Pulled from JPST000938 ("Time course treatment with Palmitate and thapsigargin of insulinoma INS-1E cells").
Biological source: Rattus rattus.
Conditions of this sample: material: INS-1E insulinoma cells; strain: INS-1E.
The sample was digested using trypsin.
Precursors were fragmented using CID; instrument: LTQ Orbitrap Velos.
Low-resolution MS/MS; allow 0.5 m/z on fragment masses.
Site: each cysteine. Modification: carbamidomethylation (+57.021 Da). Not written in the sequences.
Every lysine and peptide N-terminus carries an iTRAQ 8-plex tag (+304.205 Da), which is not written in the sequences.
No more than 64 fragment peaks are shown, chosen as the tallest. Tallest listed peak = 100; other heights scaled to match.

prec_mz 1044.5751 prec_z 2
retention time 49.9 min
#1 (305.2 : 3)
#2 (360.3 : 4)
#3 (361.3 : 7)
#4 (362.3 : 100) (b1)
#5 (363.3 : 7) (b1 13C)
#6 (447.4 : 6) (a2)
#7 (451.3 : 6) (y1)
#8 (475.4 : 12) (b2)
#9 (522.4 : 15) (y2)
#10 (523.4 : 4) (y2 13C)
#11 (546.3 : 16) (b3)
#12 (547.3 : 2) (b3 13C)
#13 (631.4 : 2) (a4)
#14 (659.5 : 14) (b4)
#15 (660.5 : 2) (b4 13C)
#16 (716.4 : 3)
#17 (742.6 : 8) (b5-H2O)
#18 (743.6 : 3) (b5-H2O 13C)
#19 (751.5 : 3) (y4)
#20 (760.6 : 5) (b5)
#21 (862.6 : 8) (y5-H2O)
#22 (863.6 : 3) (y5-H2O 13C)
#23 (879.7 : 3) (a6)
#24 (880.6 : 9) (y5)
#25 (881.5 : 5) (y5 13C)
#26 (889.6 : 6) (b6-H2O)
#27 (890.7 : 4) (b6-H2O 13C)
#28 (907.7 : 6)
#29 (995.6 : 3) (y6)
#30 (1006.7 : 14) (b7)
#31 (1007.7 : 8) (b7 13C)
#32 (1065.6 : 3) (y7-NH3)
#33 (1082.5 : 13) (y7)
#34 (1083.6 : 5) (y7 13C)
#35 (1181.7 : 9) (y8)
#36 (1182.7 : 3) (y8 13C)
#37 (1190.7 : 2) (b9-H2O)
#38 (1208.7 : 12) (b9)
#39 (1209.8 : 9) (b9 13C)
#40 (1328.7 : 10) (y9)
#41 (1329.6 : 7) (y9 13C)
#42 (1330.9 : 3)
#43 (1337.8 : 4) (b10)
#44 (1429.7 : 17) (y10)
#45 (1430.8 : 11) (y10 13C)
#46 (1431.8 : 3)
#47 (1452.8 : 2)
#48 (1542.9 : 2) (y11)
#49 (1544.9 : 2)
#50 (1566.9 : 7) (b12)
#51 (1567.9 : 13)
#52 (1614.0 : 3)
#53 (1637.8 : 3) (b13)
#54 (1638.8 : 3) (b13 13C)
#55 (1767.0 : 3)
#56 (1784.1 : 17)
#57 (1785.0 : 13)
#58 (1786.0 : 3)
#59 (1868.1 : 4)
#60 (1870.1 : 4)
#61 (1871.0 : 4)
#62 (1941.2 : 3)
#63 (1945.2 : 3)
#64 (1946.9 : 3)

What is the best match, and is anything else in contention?
GLAITFVSDENDAK
Match probability: 0.99
Other candidates: n/a

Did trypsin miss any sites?
None were missed.